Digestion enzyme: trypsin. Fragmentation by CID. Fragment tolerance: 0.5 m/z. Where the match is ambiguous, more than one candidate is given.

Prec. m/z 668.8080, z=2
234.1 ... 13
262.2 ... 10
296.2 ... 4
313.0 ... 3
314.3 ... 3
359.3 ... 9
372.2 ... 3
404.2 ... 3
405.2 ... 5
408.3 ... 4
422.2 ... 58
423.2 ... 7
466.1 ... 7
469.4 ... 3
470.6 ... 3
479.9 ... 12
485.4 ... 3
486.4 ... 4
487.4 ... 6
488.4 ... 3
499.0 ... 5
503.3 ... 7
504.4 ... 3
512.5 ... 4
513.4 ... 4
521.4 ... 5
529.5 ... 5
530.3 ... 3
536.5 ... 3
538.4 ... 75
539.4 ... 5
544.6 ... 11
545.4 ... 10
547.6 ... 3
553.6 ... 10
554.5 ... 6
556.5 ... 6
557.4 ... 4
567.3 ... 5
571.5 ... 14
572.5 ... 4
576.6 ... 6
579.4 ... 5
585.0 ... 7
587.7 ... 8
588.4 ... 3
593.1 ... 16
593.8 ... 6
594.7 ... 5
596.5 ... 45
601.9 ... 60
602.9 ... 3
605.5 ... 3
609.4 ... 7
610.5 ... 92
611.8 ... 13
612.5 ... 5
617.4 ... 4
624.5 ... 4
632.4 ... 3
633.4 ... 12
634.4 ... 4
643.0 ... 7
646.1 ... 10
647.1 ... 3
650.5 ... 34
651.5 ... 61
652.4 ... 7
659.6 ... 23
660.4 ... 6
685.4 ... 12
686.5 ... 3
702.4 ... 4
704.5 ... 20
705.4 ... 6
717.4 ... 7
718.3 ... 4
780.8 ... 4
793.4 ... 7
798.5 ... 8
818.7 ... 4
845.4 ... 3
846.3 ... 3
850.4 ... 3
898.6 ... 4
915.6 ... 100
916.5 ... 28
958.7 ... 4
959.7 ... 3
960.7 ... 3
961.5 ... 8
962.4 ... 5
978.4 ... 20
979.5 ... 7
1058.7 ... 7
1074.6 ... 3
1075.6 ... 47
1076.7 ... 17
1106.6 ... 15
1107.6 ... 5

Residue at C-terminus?
Valine, symbol V.

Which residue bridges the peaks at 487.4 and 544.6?
Delta = 57.2; match: glycine (G) (residue mass 57.0).

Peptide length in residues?
It has 11 residues.

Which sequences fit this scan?
NFC[Carbamidomethyl]PNC[Carbamidomethyl]GQKLV - high

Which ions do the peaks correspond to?
| m/z | ion |
|---|---|
| 234.1 | a(2) |
| 262.2 | b(2) |
| 359.3 | y(3) |
| 404.2 | b(3)-H2O |
| 405.2 | b(3)-NH3 |
| 422.2 | b(3) |
| 423.2 | b(3) 13C |
| 469.4 | y(4)-H2O |
| 487.4 | y(4) |
| 538.4 | y(9)²⁺ |
| 544.6 | y(5) |
| 610.5 | b(10)²⁺ |
| 611.8 | y(10)²⁺ |
| 633.4 | b(5) |
| 634.4 | b(5) 13C |
| 704.5 | y(6) |
| 705.4 | y(6) 13C |
| 793.4 | b(6) |
| 850.4 | b(7) |
| 915.6 | y(8) |
| 916.5 | y(8) 13C |
| 961.5 | b(8)-NH3 |
| 962.4 | b(8)-NH3 13C |
| 978.4 | b(8) |
| 979.5 | b(8) 13C |
| 1075.6 | y(9) |
| 1076.7 | y(9) 13C |
| 1106.6 | b(9) |
| 1107.6 | b(9) 13C |

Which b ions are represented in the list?
b2, b3, b5, b6, b7, b8, b9 and b10.

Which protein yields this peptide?
Uncharacterized protein YdjI (ydjI, O34789), residues 313 to 323.

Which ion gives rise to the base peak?
Peak at m/z 915.6, assigned y(8): the last 8 residues (PNCGQKLV), charge 1+.

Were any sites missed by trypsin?
n = 1; after K9.